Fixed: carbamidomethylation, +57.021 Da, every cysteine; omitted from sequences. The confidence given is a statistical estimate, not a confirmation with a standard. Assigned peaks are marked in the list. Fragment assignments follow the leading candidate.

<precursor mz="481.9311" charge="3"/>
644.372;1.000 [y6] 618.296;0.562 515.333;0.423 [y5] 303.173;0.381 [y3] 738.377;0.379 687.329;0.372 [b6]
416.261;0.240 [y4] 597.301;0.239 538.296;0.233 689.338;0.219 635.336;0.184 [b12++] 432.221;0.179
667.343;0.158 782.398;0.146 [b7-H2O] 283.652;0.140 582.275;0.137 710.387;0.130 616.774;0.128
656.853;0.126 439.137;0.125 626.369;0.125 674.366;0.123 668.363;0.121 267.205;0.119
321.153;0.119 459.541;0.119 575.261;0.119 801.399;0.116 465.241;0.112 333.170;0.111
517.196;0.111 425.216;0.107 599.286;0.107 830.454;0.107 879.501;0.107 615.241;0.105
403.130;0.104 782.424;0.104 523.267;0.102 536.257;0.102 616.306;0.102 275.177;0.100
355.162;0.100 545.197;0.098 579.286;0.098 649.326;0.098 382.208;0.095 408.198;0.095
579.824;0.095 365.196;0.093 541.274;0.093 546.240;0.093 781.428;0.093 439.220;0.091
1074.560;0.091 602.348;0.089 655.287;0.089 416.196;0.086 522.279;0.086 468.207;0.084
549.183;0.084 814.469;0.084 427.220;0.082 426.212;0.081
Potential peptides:
* LDKDNTIEVLGAR	0.99
Elemental formula: C61H106N18O22 | Monoisotopic mass: 1442.7729 Da | Precursor mass error: -1.0 ppm | Explained intensity: 28% | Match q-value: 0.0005 | Protein's organism: Flavobacterium johnsoniae | Residues whose order the peaks leave open: L1-T6, G11-A12

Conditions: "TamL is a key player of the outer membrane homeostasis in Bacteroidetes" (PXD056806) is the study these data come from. Organism of origin: Flavobacterium johnsoniae. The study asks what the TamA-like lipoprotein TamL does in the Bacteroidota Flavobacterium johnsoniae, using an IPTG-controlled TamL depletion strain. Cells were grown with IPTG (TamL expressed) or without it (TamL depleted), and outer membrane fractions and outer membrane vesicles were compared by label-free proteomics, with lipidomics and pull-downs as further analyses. The protease here was trypsin. Recorded on timsTOF Pro.